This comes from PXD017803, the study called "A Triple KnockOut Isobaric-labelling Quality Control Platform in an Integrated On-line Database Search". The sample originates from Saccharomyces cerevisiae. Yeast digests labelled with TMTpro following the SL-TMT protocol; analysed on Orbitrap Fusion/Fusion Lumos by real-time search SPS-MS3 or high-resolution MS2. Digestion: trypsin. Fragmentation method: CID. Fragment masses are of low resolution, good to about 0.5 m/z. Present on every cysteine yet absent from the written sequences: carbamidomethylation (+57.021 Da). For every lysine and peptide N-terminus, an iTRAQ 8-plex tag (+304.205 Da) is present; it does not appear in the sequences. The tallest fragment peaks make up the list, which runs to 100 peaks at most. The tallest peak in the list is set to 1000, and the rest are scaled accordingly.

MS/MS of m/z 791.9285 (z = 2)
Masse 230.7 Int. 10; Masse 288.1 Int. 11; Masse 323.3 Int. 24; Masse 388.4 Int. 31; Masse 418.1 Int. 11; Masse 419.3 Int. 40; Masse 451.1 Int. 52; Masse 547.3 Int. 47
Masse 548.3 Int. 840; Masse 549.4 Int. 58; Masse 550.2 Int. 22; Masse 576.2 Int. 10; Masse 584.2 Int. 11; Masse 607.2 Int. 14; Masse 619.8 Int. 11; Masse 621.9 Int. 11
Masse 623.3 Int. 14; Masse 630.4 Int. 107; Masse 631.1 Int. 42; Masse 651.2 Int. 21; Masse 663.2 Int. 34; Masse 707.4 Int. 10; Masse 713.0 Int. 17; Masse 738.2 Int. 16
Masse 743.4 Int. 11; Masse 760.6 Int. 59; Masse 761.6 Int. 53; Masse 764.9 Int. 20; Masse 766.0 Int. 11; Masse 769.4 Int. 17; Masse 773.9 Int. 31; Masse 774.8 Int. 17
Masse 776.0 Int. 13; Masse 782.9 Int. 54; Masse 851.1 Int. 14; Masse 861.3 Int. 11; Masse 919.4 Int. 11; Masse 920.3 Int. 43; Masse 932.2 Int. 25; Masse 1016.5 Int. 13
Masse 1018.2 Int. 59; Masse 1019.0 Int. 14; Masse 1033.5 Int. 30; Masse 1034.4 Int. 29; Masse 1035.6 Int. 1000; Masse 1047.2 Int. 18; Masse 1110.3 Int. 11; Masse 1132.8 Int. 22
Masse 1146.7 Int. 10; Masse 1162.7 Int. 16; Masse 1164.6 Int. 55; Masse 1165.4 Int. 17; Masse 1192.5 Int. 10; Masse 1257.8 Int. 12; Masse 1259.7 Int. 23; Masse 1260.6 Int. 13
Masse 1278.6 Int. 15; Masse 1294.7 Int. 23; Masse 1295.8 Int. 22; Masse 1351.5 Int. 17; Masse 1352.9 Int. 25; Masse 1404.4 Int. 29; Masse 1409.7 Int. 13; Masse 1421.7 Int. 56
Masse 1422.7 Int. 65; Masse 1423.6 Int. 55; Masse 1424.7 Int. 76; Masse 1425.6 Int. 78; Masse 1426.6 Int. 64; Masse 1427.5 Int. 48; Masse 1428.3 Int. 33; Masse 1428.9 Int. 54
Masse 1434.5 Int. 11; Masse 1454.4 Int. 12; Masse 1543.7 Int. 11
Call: NMNQQDPK (confidence 99%)
Modifications: only the fixed ones; Molecular formula: C52[13C]14H111N19[15N]2O21S; Monoisotopic mass: 1581.8394 Da; Error: +1.9 ppm; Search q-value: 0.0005; Measured neutral mass: 1581.842 Da
Peak assignments:
  548.3 y2
  663.2 y3
  1033.5 y6
  1164.6 y7
  419.3 b1
  920.3 b5
  1035.6 b6
  782.9 precursor-H2O++
  549.4 y2 isotope
  1165.4 y7 isotope